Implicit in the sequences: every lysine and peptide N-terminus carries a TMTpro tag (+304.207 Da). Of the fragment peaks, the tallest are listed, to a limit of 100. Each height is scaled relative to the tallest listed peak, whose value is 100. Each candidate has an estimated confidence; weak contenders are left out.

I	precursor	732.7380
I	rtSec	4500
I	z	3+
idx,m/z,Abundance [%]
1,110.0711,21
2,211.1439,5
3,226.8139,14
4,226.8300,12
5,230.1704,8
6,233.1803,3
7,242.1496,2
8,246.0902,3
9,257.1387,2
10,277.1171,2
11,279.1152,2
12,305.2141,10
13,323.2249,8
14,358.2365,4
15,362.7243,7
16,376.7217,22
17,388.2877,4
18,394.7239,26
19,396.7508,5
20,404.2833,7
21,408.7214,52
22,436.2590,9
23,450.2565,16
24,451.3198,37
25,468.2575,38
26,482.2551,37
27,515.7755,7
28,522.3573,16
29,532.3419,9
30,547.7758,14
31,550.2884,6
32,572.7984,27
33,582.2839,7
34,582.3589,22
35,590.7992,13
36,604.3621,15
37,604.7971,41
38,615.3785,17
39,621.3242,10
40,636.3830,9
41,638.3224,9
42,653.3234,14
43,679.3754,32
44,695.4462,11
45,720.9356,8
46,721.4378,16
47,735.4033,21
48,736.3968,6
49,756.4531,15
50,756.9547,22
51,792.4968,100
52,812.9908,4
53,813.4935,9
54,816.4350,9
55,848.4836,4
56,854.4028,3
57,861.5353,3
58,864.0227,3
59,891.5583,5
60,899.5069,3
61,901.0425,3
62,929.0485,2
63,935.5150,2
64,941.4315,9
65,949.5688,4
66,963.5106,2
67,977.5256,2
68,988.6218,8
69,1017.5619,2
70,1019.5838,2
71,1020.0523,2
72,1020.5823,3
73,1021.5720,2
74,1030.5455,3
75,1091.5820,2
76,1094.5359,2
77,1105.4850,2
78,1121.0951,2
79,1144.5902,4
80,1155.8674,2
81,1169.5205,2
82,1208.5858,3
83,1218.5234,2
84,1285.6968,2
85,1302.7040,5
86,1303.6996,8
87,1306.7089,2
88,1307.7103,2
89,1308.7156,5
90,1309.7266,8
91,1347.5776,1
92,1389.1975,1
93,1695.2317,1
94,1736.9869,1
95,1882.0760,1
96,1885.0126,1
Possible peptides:
* VAGM[Oxidation]HFMNPVPLMK: 99%
Modifications: oxidation on M4
Monoisotopic mass: 2195.1914 Da
Error: +0.3 ppm
Share of listed intensity explained: 49%
Bonds covered: 12 of 13
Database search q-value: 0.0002
Source protein: 3-hydroxybutyryl-CoA dehydrogenase (Bd1850, Q6MM00)
Organism: Bdellovibrio bacteriovorus
Residues the ladder does not order: A2-G3
Annotation: 110.0711 imm H, 211.1439 internal PL, 246.0902 internal MN, 279.1152 internal FM, 305.2141 whole tag, 396.7508 y4^2, 404.2833 b1, 408.7214 b5^2, 451.3198 y1, 482.2551 b6^2, 532.3419 b3, 547.7758 b7^2, 582.3589 y2, 604.7971 b8^2, 615.3785 b4-64, 653.3234 b9^2, 679.3754 b4, 695.4462 y3, 792.4968 y4, 816.4350 b5, 891.5583 y5, 899.5069 b6-64, 935.5150 a6, 963.5106 b6, 988.6218 y6, 1030.5455 b7-64, 1094.5359 b7, 1144.5902 b8-64, 1208.5858 b8

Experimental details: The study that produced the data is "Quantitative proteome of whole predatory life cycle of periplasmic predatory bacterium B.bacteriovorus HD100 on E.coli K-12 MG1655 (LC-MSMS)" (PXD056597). Species sampled: Bdellovibrio bacteriovorus HD100. The sample: strain: HD100 and K-12 MG1655; material: cell pellet; genotype: wild type; medium: Ca/HEPES buffer. Digestion protease: trypsin. Measurements were performed with Orbitrap Fusion Lumos as the instrument.